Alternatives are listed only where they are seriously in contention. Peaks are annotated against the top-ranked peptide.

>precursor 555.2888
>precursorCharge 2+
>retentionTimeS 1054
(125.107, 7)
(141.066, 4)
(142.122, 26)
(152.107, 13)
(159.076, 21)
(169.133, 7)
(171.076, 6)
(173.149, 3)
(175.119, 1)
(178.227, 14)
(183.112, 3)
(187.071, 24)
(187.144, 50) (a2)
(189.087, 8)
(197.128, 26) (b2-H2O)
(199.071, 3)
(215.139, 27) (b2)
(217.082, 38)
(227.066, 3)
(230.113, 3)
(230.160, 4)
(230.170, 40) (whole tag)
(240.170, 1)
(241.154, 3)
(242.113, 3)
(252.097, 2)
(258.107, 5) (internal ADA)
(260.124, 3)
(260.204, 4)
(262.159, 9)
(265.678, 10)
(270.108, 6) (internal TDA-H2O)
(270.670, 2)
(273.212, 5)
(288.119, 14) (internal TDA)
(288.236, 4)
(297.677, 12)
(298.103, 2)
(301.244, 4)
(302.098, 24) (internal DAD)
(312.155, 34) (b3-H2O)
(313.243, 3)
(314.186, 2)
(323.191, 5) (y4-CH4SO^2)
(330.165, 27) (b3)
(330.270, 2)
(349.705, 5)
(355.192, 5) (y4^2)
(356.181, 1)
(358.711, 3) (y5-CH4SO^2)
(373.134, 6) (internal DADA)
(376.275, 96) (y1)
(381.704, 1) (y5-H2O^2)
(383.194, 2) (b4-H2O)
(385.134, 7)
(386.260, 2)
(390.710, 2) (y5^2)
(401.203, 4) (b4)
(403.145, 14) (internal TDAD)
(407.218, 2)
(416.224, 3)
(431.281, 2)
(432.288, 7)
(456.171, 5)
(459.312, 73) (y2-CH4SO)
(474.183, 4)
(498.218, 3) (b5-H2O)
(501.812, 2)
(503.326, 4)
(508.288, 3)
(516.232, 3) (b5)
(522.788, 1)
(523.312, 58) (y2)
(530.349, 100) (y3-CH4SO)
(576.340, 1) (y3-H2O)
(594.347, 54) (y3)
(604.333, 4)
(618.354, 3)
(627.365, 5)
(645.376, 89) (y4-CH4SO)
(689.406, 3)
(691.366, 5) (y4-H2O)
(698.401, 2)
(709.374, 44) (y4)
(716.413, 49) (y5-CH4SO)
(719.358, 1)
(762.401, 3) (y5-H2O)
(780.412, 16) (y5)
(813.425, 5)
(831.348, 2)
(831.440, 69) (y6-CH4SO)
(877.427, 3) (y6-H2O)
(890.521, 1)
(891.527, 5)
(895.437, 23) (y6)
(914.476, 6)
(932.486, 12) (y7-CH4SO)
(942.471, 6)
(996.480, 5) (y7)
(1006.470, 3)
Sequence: LTDADAM[Oxidation]K[TMT6plex] [confident, 99%]
Formula: C43[13C]4H81N10[15N]O17S
Calculated mass: 1108.5637 Da
Bonds covered: 7 of 7
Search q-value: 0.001
Order not fixed by the main ion series: none

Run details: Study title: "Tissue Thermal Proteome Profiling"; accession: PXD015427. The sample material stems from Rattus norvegicus. Digestion protease: trypsin. Instrument: Q Exactive; fragmentation: HCD.